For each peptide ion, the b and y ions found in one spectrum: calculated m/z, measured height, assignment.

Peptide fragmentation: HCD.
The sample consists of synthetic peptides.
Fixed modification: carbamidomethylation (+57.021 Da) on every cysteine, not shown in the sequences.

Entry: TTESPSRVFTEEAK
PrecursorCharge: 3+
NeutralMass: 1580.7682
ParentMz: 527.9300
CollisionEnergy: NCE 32
peakList:
  - [147.113, 200, "y1"]
  - [203.103, 310, "b2"]
  - [218.150, 350, "y2"]
  - [332.145, 10, "b3"]
  - [347.193, 60, "y3"]
  - [476.235, 20, "y4"]
  - [533.780, 30, "y9^2+"]
  - [577.283, 50, "y5"]
  - [582.306, 380, "y10^2+"]
  - [625.822, 679, "y11^2+"]
  - [690.344, 999, "y12^2+"]
  - [724.351, 30, "y6"]
  - [740.868, 280, "y13^2+"]
  - [823.420, 20, "y7"]
  - [1005.500, 20, "b9"]

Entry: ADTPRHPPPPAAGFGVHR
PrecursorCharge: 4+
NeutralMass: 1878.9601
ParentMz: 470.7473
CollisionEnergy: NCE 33
peakList:
  - [175.119, 400, "y1"]
  - [187.071, 70, "b2"]
  - [234.638, 160, "y4^2+"]
  - [308.172, 190, "y5^2+"]
  - [312.178, 390, "y2"]
  - [336.682, 100, "y6^2+"]
  - [339.670, 50, "b6^2+"]
  - [388.196, 150, "b7^2+"]
  - [401.552, 70, "y12^3+"]
  - [411.246, 190, "y3"]
  - [436.722, 340, "b8^2+"]
  - [456.246, 220, "y9^2+"]
  - [468.268, 999, "y4"]
  - [485.249, 290, "b9^2+"]
  - [504.772, 350, "y10^2+"]
  - [533.775, 90, "b10^2+"]
  - [541.273, 260, "b5"]
  - [553.299, 100, "y11^2+"]
  - [569.294, 689, "b11^2+"]
  - [601.825, 60, "y12^2+"]
  - [604.812, 200, "b12^2+"]
  - [615.336, 230, "y5"]
  - [633.323, 519, "b13^2+"]
  - [672.358, 380, "y6"]
  - [678.332, 919, "b6"]
  - [735.368, 200, "b15^2+"]
  - [743.395, 160, "y7"]
  - [814.432, 90, "y8"]
  - [872.437, 70, "b8"]
  - [911.485, 160, "y9"]
  - [1008.537, 50, "y10"]

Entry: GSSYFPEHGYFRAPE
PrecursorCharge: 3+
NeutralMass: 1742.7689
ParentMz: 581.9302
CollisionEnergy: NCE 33
peakList:
  - [145.061, 100, "b2"]
  - [148.060, 10, "y1"]
  - [232.093, 10, "b3"]
  - [245.113, 100, "y2"]
  - [316.150, 20, "y3"]
  - [472.251, 30, "y4"]
  - [488.735, 579, "y8^2+"]
  - [553.257, 70, "y9^2+"]
  - [601.783, 999, "y10^2+"]
  - [619.320, 100, "y5"]
  - [675.317, 689, "y11^2+"]
  - [756.849, 80, "y12^2+"]
  - [782.383, 80, "y6"]
  - [800.365, 100, "y13^2+"]
  - [839.405, 350, "y7"]
  - [976.464, 140, "y8"]
  - [1105.506, 60, "y9"]
  - [1202.559, 120, "y10"]

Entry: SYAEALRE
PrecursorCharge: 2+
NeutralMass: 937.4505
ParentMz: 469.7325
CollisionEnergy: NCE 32
peakList:
  - [251.103, 200, "b2"]
  - [304.162, 40, "y2"]
  - [322.140, 60, "b3"]
  - [417.246, 50, "y3"]
  - [488.283, 280, "y4"]
  - [617.325, 310, "y5"]
  - [688.362, 999, "y6"]
  - [851.426, 20, "y7"]